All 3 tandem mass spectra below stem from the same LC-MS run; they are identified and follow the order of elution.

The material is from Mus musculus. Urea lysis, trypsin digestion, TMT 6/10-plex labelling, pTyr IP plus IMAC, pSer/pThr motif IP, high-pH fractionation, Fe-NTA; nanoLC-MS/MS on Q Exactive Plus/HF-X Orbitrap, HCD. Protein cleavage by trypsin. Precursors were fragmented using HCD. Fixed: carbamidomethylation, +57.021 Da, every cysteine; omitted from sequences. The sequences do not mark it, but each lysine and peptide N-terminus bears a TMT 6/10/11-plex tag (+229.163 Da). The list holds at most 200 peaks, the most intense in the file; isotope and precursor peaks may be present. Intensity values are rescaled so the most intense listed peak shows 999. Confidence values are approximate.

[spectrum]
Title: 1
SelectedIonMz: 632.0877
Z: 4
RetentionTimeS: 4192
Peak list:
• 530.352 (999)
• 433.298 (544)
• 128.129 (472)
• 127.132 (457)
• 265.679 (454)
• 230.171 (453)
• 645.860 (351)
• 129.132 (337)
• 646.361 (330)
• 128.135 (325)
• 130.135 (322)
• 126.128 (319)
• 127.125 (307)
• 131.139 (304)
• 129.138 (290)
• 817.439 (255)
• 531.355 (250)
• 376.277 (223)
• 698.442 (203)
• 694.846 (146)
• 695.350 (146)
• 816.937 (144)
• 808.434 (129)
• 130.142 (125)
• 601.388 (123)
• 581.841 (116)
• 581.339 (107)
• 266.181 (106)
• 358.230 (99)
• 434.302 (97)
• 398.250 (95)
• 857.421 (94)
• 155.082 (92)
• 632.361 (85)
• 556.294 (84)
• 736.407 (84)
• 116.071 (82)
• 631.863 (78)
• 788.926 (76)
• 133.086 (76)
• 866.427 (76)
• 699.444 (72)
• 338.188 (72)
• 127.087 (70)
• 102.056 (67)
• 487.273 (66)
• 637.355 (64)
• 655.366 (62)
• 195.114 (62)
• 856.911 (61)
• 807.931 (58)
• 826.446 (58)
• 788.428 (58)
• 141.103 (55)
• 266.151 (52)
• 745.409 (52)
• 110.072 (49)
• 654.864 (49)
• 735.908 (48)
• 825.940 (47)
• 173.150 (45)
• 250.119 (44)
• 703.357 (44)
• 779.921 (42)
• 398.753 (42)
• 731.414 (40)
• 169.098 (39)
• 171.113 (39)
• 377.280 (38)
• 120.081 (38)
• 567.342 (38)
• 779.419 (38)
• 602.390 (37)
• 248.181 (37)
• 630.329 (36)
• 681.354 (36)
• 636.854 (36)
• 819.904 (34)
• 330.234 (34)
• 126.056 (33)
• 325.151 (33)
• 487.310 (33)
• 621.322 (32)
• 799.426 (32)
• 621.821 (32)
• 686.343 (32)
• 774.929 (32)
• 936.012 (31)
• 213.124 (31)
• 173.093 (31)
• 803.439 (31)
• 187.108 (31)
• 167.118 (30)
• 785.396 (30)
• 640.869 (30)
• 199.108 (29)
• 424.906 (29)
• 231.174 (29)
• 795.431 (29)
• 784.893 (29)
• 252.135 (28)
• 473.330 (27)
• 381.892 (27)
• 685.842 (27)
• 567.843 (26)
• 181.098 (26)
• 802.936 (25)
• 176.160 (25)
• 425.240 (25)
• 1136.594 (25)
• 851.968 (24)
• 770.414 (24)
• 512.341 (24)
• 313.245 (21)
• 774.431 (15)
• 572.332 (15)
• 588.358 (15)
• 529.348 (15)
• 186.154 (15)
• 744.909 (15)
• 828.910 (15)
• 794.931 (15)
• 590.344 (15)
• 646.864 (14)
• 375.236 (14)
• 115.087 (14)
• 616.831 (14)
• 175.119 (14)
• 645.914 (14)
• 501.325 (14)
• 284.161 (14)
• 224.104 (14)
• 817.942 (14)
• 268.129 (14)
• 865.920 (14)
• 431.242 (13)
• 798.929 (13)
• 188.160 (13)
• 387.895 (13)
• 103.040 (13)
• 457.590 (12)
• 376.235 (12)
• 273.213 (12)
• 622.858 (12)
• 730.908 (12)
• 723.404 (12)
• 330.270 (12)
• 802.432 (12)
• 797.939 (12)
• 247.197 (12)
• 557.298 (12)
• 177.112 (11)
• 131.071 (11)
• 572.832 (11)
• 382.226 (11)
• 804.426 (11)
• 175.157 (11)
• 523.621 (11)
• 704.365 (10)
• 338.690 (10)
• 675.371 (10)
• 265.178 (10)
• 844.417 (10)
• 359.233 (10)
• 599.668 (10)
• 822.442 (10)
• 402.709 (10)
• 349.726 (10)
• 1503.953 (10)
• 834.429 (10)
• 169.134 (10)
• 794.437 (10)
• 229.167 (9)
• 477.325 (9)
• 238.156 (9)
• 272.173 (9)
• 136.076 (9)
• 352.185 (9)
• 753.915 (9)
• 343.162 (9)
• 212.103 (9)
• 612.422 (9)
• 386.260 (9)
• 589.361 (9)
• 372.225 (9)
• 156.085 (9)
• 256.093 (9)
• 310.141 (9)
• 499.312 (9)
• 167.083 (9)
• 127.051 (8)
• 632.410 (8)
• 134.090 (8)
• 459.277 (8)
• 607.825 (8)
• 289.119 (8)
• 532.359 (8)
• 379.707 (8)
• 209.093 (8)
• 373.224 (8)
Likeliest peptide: QES[+79.9663]FTKEPTSGPPAPGK
P(correct): 0.95
Explained peaks: y1 = 376.277 | y2 = 433.298 | y3 = 530.352 | y3²⁺ = 265.679 | y4 = 601.388 | y5 = 698.442 | y5²⁺ = 349.726 | y6²⁺ = 398.250 | b1 = 358.230 | b2 = 487.273 | b6²⁺ = 630.329 | b7²⁺ = 694.846 | b11²⁺ = 865.920 | y3-H2O = 512.341 | b3-H3PO4 = 556.294 | b4-H3PO4 = 703.357 | b6-H3PO4²⁺ = 581.339 | b6-H2O²⁺ = 621.322 | b7-H3PO4²⁺ = 645.860 | b7-H2O²⁺ = 685.842 | b9-H3PO4²⁺ = 744.909 | b9-H2O²⁺ = 784.893 | b10-H3PO4²⁺ = 788.428 | b10-NH3²⁺ = 828.910 | b11-H3PO4²⁺ = 816.937 | a1 = 330.234 | a2 = 459.277 | int(GP-CO) = 127.087 | int(PA-CO) = 141.103 | int(GP) = 155.082 | int(PP-CO) = 167.118 | int(PA) = 169.098 | int(PT-CO) = 171.113 | int(PT-H2O) = 181.098 | int(PP) = 195.114 | int(PT) = 199.108 | int(GPP) = 252.135 | int(PPA) = 266.151 | int(PTSG) = 343.162 | int(KE) = 487.310 | int(TKE) = 588.358 | imm. E = 102.056 | imm. F = 120.081 | whole tag = 230.171 | reporter = 126.128 | reporter = 127.125 | reporter = 127.132 | reporter = 128.129 | reporter = 128.135 | reporter = 129.132 | reporter = 129.138 | reporter = 130.135 | reporter = 130.142 | reporter = 131.139 | int(GP) isotope = 156.085 | whole tag isotope = 231.174 | y3²⁺ isotope = 266.181 | b1 isotope = 359.233 | y1 isotope = 377.280 | y6²⁺ isotope = 398.753 | y2 isotope = 434.302 | y3 isotope = 531.355 | y3 2nd isotope = 532.359 | b3-H3PO4 isotope = 557.298 | b6-H3PO4²⁺ isotope = 581.841 | int(TKE) isotope = 589.361 | y4 isotope = 602.390 | b6-H2O²⁺ isotope = 621.821 | b7-H3PO4²⁺ isotope = 646.361 | b7-H3PO4²⁺ 2nd isotope = 646.864 | b7-H2O²⁺ isotope = 686.343 | b7²⁺ isotope = 695.350 | y5 isotope = 699.444 | b4-H3PO4 isotope = 704.365 | b9-H2O²⁺ isotope = 785.396 | b10-H3PO4²⁺ isotope = 788.926 | b11-H3PO4²⁺ isotope = 817.439 | b11-H3PO4²⁺ 2nd isotope = 817.942

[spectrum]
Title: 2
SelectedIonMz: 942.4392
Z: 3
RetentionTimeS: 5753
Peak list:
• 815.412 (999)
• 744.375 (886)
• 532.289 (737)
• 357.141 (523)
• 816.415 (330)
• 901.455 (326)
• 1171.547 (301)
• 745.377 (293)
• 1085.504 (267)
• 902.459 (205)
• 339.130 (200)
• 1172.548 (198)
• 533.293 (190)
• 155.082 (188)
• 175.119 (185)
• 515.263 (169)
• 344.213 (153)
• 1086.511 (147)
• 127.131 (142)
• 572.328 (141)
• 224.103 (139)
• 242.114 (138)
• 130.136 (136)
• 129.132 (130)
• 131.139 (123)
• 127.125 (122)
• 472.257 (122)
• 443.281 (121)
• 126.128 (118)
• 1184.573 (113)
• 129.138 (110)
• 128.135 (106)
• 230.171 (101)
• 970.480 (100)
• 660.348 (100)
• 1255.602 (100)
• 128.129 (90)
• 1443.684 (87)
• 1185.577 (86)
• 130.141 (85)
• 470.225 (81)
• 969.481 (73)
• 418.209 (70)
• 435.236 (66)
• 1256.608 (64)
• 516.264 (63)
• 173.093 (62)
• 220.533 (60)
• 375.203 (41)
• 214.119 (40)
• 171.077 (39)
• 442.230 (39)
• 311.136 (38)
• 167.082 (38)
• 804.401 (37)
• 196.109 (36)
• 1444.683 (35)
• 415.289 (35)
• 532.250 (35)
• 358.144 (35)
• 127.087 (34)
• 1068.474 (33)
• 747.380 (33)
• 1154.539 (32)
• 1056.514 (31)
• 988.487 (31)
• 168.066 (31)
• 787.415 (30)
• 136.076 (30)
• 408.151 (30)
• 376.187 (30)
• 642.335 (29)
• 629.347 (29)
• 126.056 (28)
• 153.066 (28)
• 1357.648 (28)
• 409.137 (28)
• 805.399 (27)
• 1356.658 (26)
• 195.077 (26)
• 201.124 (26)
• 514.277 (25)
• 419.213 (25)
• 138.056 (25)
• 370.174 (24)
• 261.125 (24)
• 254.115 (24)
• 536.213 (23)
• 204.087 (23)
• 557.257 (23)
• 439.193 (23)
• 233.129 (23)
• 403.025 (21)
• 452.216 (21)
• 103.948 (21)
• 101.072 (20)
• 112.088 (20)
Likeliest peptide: NVEGDAPGSDLSTAVDS[+79.9663]PGSQPPYR
P(correct): 0.99
Explained peaks: y1 = 175.119 | y3 = 435.236 | y4 = 532.289 | y5 = 660.348 | y6 = 747.380 | y7 = 804.401 | y8 = 901.455 | b1 = 344.213 | b2 = 443.281 | b3 = 572.328 | b4 = 629.347 | b5 = 744.375 | b6 = 815.412 | b8 = 969.481 | b9 = 1056.514 | b10 = 1171.547 | y3-NH3 = 418.209 | y4-H2O = 514.277 | y4-NH3 = 515.263 | y8-H2O²⁺ = 442.230 | y9-H3PO4 = 970.480 | y10-H3PO4 = 1085.504 | y11-H3PO4 = 1184.573 | y12-H3PO4 = 1255.602 | y13-H3PO4 = 1356.658 | y14-H3PO4 = 1443.684 | a2 = 415.289 | a6 = 787.415 | int(PG-CO) = 127.087 | int(PG) = 155.082 | int(TA) = 173.093 | int(LS) = 201.124 | int(PGS-H2O) = 224.103 | int(PY-CO) = 233.129 | int(PGS) = 242.114 | int(PY) = 261.125 | int(PGSD) = 357.141 | int(PGSQ) = 370.174 | int(PGSDL) = 470.225 | int(PGSDLS) = 557.257 | imm. Q = 101.072 | imm. R-NH3 = 112.088 | imm. Y = 136.076 | whole tag = 230.171 | reporter = 126.128 | reporter = 127.125 | reporter = 127.131 | reporter = 128.129 | reporter = 128.135 | reporter = 129.132 | reporter = 129.138 | reporter = 130.136 | reporter = 130.141 | reporter = 131.139 | int(PGSD) isotope = 358.144 | y3-NH3 isotope = 419.213 | y4-NH3 isotope = 516.264 | y4 isotope = 533.293 | b5 isotope = 745.377 | y7 isotope = 805.399 | b6 isotope = 816.415 | y8 isotope = 902.459 | y10-H3PO4 isotope = 1086.511 | b10 isotope = 1172.548 | y11-H3PO4 isotope = 1185.577 | y12-H3PO4 isotope = 1256.608 | y14-H3PO4 isotope = 1444.683

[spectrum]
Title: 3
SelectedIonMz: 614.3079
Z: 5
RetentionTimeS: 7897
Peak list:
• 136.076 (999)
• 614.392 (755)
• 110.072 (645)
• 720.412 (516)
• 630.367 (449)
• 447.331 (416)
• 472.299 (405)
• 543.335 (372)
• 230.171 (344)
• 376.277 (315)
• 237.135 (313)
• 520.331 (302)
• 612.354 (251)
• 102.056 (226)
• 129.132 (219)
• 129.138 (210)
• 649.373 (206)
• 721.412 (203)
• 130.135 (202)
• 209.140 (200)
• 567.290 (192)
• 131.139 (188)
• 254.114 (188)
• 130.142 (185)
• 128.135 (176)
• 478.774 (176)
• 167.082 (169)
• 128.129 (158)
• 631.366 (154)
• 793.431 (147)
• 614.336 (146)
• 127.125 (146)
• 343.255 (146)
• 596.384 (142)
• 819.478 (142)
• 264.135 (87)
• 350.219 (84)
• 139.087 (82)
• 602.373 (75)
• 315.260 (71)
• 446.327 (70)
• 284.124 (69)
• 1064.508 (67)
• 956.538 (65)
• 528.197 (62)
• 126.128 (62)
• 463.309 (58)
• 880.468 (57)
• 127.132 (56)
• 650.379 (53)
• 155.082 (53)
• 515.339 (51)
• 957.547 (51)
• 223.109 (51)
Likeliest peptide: LEASYSDS[+79.9663]PPGEEDLLVHVAEGSK
P(correct): 0.95
Explained peaks: y1 = 376.277 | y2 = 463.309 | y3 = 520.331 | y4 = 649.373 | y5 = 720.412 | y6 = 819.478 | y7 = 956.538 | y7²⁺ = 478.774 | b1 = 343.255 | b2 = 472.299 | b3 = 543.335 | b4 = 630.367 | b5 = 793.431 | b6 = 880.468 | y4-H2O = 631.366 | b4-H2O = 612.354 | b8-H3PO4 = 1064.508 | a1 = 315.260 | a3 = 515.339 | a4 = 602.373 | int(PG) = 155.082 | int(VH-CO) = 209.140 | int(VH) = 237.135 | int(PGE) = 284.124 | int(LVH) = 350.219 | int(PGEED) = 528.197 | imm. E = 102.056 | imm. H = 110.072 | imm. Y = 136.076 | whole tag = 230.171 | reporter = 126.128 | reporter = 127.125 | reporter = 127.132 | reporter = 128.129 | reporter = 128.135 | reporter = 129.132 | reporter = 129.138 | reporter = 130.135 | reporter = 130.142 | reporter = 131.139 | y4 isotope = 650.379 | y5 isotope = 721.412 | y7 isotope = 957.547